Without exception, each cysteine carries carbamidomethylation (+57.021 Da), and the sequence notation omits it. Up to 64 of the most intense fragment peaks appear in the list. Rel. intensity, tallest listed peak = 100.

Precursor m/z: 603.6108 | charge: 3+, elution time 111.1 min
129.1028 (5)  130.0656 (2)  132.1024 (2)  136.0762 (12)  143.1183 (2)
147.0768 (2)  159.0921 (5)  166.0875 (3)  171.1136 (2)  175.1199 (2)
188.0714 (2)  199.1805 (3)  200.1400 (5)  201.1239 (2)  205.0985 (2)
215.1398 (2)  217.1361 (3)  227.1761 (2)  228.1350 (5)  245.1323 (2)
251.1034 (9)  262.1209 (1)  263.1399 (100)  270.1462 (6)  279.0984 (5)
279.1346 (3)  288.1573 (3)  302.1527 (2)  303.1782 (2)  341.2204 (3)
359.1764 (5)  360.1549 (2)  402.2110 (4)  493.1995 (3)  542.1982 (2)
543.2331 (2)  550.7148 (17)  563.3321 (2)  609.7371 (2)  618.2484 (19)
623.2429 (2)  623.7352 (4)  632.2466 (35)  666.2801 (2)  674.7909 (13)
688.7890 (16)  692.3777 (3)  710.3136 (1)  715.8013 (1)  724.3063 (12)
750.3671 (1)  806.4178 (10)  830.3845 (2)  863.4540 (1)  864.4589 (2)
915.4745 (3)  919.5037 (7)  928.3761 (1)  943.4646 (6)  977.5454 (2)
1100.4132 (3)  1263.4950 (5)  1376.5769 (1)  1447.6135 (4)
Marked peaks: 166.0875 is y1+, 263.1399 is y2+, 279.0984 is b2+, 928.3761 is b7+, 493.1995 is b8++, 1100.4132 is b9+, 550.7148 is b9++, 1263.4950 is b10+, 632.2466 is b10++, 1376.5769 is b11+, 688.7890 is b11++, 1447.6135 is b12+, 724.3063 is b12++, 806.4178 is y7-H2O+, 542.1982 is b9-NH3++, 623.2429 is b10-H2O++, 623.7352 is b10-NH3++, 715.8013 is b12-NH3++, 251.1034 is a2+, 143.1183 is internal AV-CO, 171.1136 is internal AV, 262.1209 is internal FN, 136.0762 is immonium Y
Suggested sequence: DYFNNHHGDYLAVPF
Probability: 99%
Competing matches: none
Mods: none
Molecular formula: C85H109N21O24
Error: +8.4 ppm
Explained intensity: 64%
Backbone bonds with an ion: 9 of 14
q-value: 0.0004
Species: Nematostella vectensis
Observed mass: 1807.811 Da
Stretches of unproven order: D1-Y2, F3-H7

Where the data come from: Biological source: Nematostella vectensis. The study asks how abiotic stress affects venom (toxin) production in the sea anemone Nematostella vectensis from populations along a latitudinal cline. For proteomics, female polyps from a Massachusetts and a North Carolina population were exposed to a combined stress (heat, salinity, UV) or kept at control conditions, and their proteomes were compared by label-free quantification, with control and stress samples run in pairs and technical triplicates. Digestion protease: trypsin. The spectra come from Q Exactive, and fragmentation was by HCD.